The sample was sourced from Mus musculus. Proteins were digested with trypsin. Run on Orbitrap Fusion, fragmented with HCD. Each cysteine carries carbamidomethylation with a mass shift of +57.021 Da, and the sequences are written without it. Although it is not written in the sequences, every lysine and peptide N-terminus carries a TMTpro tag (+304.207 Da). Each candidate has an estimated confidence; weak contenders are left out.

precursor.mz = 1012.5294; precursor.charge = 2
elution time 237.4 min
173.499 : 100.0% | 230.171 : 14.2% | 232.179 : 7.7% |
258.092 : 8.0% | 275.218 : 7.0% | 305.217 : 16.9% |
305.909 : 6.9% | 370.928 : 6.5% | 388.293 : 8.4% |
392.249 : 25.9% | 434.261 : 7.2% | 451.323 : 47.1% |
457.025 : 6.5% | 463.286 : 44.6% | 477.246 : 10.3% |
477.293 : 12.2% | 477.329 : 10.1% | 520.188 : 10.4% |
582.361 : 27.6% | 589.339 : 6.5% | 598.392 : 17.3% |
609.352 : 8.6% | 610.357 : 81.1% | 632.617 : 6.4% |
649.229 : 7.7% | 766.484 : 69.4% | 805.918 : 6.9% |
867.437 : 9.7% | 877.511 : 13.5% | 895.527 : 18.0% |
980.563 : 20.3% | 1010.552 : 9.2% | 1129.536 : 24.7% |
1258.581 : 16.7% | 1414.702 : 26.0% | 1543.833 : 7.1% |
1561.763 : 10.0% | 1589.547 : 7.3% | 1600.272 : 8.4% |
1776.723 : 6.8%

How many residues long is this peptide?
Number of residues: 12.

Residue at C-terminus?
Lysine, K.

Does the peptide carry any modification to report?
No, none to report.

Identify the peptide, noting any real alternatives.
* SAFPCFDEPAFK (almost certain, 99%)

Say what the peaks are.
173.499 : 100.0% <none> | 230.171 : 14.2% <none> | 232.179 : 7.7% <none> |
258.092 : 8.0% <int. PC> | 275.218 : 7.0% <none> | 305.217 : 16.9% <intact tag> |
305.909 : 6.9% <none> | 370.928 : 6.5% <none> | 388.293 : 8.4% <none> |
392.249 : 25.9% <b1> | 434.261 : 7.2% <none> | 451.323 : 47.1% <y1> |
457.025 : 6.5% <none> | 463.286 : 44.6% <b2> | 477.246 : 10.3% <none> |
477.293 : 12.2% <none> | 477.329 : 10.1% <none> | 520.188 : 10.4% <int. PCFD> |
582.361 : 27.6% <a3> | 589.339 : 6.5% <none> | 598.392 : 17.3% <y2> |
609.352 : 8.6% <none> | 610.357 : 81.1% <b3> | 632.617 : 6.4% <none> |
649.229 : 7.7% <int. PCFDE> | 766.484 : 69.4% <y4> | 805.918 : 6.9% <none> |
867.437 : 9.7% <b5> | 877.511 : 13.5% <y5-18> | 895.527 : 18.0% <y5> |
980.563 : 20.3% <none> | 1010.552 : 9.2% <y6> | 1129.536 : 24.7% <b7> |
1258.581 : 16.7% <b8> | 1414.702 : 26.0% <y9> | 1543.833 : 7.1% <none> |
1561.763 : 10.0% <none> | 1589.547 : 7.3% <none> | 1600.272 : 8.4% <none> |
1776.723 : 6.8% <none>

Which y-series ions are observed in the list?
y1, y2, y4, y5, y6 and y9.

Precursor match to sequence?
Calculated m/z: 1012.5258; error: +3.6 ppm.

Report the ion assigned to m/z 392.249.
m/z 392.249 is assigned as b1, that is, the first residue (S), charge 1+.

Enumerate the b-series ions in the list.
b1, b2, b3, b5, b7 and b8.